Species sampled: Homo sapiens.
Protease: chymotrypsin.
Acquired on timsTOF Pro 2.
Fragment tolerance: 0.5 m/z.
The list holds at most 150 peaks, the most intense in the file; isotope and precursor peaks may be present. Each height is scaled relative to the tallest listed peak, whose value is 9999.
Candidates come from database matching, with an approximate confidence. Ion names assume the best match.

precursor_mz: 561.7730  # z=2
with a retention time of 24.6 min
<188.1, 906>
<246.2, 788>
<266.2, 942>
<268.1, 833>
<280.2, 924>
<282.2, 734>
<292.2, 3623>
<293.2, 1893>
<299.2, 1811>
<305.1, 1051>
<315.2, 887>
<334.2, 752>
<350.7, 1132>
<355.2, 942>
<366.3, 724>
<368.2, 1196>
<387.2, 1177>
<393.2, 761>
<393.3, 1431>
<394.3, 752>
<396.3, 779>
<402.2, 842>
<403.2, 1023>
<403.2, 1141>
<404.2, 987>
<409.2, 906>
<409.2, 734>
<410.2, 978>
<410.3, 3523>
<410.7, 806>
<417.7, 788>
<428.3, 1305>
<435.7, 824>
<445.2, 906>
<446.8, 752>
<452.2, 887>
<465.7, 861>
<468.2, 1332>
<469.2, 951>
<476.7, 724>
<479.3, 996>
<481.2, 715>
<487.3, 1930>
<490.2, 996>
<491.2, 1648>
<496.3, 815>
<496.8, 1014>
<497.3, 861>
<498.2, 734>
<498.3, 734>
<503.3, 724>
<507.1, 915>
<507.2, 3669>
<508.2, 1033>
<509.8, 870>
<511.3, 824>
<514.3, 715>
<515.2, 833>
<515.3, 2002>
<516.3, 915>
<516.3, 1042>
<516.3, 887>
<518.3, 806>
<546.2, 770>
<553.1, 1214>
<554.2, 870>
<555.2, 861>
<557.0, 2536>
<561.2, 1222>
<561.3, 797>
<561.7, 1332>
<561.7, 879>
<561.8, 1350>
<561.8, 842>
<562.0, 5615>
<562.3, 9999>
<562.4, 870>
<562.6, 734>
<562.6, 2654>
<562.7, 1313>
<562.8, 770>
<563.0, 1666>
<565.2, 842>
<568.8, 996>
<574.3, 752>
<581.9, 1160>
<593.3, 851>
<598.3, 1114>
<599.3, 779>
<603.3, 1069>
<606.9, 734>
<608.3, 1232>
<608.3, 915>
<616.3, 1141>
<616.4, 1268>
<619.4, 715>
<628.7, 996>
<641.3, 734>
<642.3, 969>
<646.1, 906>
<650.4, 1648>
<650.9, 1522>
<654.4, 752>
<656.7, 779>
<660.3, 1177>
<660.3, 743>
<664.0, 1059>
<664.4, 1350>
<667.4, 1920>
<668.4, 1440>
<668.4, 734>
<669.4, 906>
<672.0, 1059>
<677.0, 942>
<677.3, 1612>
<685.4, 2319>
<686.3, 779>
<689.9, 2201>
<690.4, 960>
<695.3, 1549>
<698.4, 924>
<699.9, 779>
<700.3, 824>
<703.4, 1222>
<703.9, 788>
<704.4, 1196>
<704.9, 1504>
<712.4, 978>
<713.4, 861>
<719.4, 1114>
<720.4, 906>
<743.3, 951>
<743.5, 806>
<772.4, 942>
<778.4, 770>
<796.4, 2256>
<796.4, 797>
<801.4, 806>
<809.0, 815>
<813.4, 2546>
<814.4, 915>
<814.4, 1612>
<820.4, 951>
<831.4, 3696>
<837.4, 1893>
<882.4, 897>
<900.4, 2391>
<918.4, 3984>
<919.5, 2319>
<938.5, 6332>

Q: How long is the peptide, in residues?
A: It has 11 residues.

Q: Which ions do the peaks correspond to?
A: 292.2 is y2 | 507.2 is y4 | 608.3 is y5 | 695.3 is y6 | 796.4 is y7 | 428.3 is b5 | 515.3 is b6 | 616.4 is b7 | 703.4 is b8 | 831.4 is b9 | 918.4 is b10 | 410.3 is b5-H2O | 497.3 is b6-H2O | 598.3 is b7-H2O | 685.4 is b8-H2O | 813.4 is b9-H2O | 900.4 is b10-H2O | 299.2 is a4 | 508.2 is y4 isotope | 516.3 is b6 isotope | 686.3 is b8-H2O isotope | 919.5 is b10 isotope

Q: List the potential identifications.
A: IGGVTSTSQSW
Confidence: 99%